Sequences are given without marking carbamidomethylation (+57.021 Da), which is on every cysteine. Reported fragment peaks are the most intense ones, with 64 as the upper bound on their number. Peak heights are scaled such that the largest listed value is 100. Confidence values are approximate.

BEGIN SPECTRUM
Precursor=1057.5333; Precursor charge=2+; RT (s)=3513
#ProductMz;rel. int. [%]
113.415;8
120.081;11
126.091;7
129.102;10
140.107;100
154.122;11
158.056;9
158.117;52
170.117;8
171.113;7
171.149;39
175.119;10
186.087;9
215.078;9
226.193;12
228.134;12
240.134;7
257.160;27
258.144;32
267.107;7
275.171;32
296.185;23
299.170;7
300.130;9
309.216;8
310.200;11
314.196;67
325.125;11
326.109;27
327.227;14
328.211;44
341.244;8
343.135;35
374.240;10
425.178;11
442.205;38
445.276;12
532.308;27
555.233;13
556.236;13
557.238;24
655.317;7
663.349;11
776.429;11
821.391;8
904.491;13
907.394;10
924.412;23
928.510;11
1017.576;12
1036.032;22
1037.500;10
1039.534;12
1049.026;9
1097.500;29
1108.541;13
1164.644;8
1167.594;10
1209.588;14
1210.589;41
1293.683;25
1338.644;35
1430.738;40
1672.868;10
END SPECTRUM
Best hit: [Carbamyl]-NGQVELHEFLQLMSAVQK [85%]
Modified residues: carbamylation on the N-terminus
Formula: C92H148N26O29S
Calculated monoisotopic mass: 2113.0626 Da
Precursor mass error: -5.0 ppm
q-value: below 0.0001
From protein: Glycerol-3-phosphate dehydrogenase, mitochondrial (Gpd2, Q64521)
Location: 676-693
Taxon: Mus musculus
Neutral mass: 2113.052 Da
Annotation: 120.081 F immonium | 129.102 y1-H2O | 158.056 b1 | 171.113 internal AV | 186.087 internal GQ | 215.078 b2 | 228.134 internal QV | 257.160 y2-H2O | 258.144 y2-NH3 | 267.107 internal HE | 275.171 y2 | 299.170 internal AVQ | 325.125 b3-H2O | 326.109 b3-NH3 | 343.135 b3 | 374.240 y3 | 425.178 b4-NH3 | 442.205 b4 | 445.276 y4 | 532.308 y5 | 663.349 y6 | 776.429 y7 | 821.391 b7 | 904.491 y8 | 1017.576 y9 | 1049.026 p-NH3 2+ | 1097.500 b9 | 1164.644 y10 | 1210.589 b10 | 1293.683 y11 | 1338.644 b11 | 1430.738 y12 | 1672.868 y14

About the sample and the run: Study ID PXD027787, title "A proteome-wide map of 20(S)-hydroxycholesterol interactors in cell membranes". Origin (species): Mus musculus. Conditions of this sample: strain: NIH3T3; material: cell lysate; extract: biotinylated 20(S)-hydroxycholesterol probe pulldown. Proteolysis was carried out with trypsin. The technique used to fragment the peptides was HCD.